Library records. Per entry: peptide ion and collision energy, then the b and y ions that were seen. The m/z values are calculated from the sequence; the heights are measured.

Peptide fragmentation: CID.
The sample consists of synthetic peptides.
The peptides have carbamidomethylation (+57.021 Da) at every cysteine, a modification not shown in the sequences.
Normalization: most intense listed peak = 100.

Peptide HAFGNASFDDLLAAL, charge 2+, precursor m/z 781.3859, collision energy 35
588.259 [2.0] <b11^2+>
598.273 [2.0] <b6>
644.801 [12.0] <b12^2+>
680.320 [46.0] <b13^2+>
685.305 [1.0] <b7>
715.839 [100.0] <b14^2+>
964.499 [1.0] <y9>
1175.512 [4.0] <b11>
1288.596 [9.0] <b12>
1359.633 [4.0] <b13>

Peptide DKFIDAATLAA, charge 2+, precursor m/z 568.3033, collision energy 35
244.129 [2.0] <b2>
274.176 [2.0] <y3>
375.224 [11.0] <y4>
391.198 [1.0] <b3>
431.719 [1.0] <b8^2+>
446.261 [10.0] <y5>
488.261 [26.0] <b9^2+>
504.282 [19.0] <b4>
517.298 [3.0] <y6>
523.779 [100.0] <b10^2+>
619.309 [8.0] <b5>
632.325 [14.0] <y7>
690.346 [12.0] <b6>
745.409 [1.0] <y8>
761.383 [24.0] <b7>
862.430 [8.0] <b8>
892.477 [4.0] <y9>
975.515 [22.0] <b9>
1046.552 [2.0] <b10>

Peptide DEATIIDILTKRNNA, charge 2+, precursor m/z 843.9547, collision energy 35
245.077 [4.0] <b2>
316.114 [7.0] <b3>
417.162 [10.0] <b4>
465.280 [4.0] <y8^2+>
474.242 [19.0] <y4>
522.793 [3.0] <y9^2+>
530.246 [10.0] <b5>
579.336 [10.0] <y10^2+>
602.337 [20.0] <y5>
607.337 [2.0] <b11^2+>
635.878 [25.0] <y11^2+>
643.330 [8.0] <b6>
685.388 [10.0] <b12^2+>
686.401 [22.0] <y12^2+>
703.385 [55.0] <y6>
721.920 [44.0] <y13^2+>
742.409 [9.0] <b13^2+>
758.357 [10.0] <b7>
786.441 [60.0] <y14^2+>
799.431 [31.0] <b14^2+>
816.469 [48.0] <y7>
871.441 [6.0] <b8>
929.553 [78.0] <y8>
984.525 [4.0] <b9>
1044.580 [78.0] <y9>
1085.573 [3.0] <b10>
1157.664 [100.0] <y10>
1270.748 [14.0] <y11>
1369.769 [4.0] <b12>
1371.795 [6.0] <y12>

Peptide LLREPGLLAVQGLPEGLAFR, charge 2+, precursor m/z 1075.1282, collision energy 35
322.187 [2.0] <y2>
383.277 [18.0] <b3>
393.224 [5.0] <y3>
506.309 [2.0] <y4>
512.319 [27.0] <b4>
563.330 [90.0] <y5>
609.372 [1.0] <b5>
624.377 [4.0] <b12^2+>
666.393 [6.0] <b6>
680.919 [3.0] <b13^2+>
692.373 [4.0] <y6>
729.446 [10.0] <b14^2+>
770.946 [4.0] <y15^2+>
779.477 [10.0] <b7>
789.425 [66.0] <y7>
793.967 [3.0] <b15^2+>
819.472 [6.0] <y16^2+>
822.478 [2.0] <b16^2+>
879.020 [1.0] <b17^2+>
883.994 [2.0] <y17^2+>
892.561 [14.0] <b8>
902.509 [16.0] <y8>
914.538 [2.0] <b18^2+>
959.531 [44.0] <y9>
962.044 [22.0] <y18^2+>
963.599 [20.0] <b9>
988.072 [3.0] <b19^2+>
1018.586 [15.0] <y19^2+>
1062.667 [14.0] <b10>
1087.589 [20.0] <y10>
1186.658 [35.0] <y11>
1190.726 [22.0] <b11>
1247.747 [21.0] <b12>
1257.695 [46.0] <y12>
1360.831 [70.0] <b13>
1370.779 [31.0] <y13>
1457.884 [3.0] <b14>
1483.863 [7.0] <y14>
1540.885 [9.0] <y15>
1586.927 [76.0] <b15>
1637.937 [100.0] <y16>
1643.948 [4.0] <b16>
1757.032 [10.0] <b17>
1766.980 [22.0] <y17>
1828.069 [6.0] <b18>
1975.137 [17.0] <b19>

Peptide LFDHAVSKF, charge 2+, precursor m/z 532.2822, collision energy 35
166.086 [12.0] <y1>
261.160 [14.0] <b2>
294.181 [13.0] <y2>
344.692 [13.0] <y6^2+>
376.187 [13.0] <b3>
381.213 [31.0] <y3>
402.206 [35.0] <y7^2+>
449.743 [73.0] <b8^2+>
475.740 [39.0] <y8^2+>
480.282 [23.0] <y4>
513.246 [21.0] <b4>
551.319 [25.0] <y5>
584.283 [32.0] <b5>
683.351 [100.0] <b6>
688.378 [30.0] <y6>
770.383 [71.0] <b7>
803.405 [58.0] <y7>
898.478 [24.0] <b8>
950.473 [6.0] <y8>

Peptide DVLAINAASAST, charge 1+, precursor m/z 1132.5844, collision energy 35
399.224 [1.2] <b4>
512.308 [1.2] <b5>
621.284 [5.8] <y7>
626.351 [4.7] <b6>
697.388 [15.1] <b7>
734.368 [2.3] <y8>
768.425 [36.0] <b8>
805.405 [4.7] <y9>
855.457 [20.9] <b9>
918.489 [4.7] <y10>
926.494 [83.7] <b10>
1013.526 [100.0] <b11>